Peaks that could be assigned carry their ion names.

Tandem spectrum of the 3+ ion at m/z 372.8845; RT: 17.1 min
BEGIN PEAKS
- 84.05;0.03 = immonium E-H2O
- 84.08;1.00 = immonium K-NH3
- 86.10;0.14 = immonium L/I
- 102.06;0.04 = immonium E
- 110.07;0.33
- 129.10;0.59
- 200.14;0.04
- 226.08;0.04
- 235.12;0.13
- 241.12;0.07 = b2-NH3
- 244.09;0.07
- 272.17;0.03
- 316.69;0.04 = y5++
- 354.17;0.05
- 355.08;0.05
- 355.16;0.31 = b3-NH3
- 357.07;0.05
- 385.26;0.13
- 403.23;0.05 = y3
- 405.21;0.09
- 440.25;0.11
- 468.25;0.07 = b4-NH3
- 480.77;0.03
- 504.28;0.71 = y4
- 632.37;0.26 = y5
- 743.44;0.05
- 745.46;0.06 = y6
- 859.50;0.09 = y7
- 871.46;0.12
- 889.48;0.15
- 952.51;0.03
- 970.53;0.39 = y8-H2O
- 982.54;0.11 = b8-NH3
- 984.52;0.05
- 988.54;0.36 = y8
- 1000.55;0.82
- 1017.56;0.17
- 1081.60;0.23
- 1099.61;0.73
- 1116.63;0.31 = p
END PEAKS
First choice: KENIKTREV [99%]
Formula: C47H85N15O16; Theoretical neutral mass: 1115.6299 Da; Error: +1.6 ppm; Taxon: Homo sapiens; Precursor neutral mass: 1115.632 Da; Stretches of unproven order: R7-V9

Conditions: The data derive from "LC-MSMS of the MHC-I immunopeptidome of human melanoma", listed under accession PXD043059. Origin (species): Homo sapiens. Recorded for this sample: extract: MHC class I immunoprecipitated peptides. No enzymatic digestion preceded the measurement of these peptides. Measurements were performed with orbitrap as the instrument.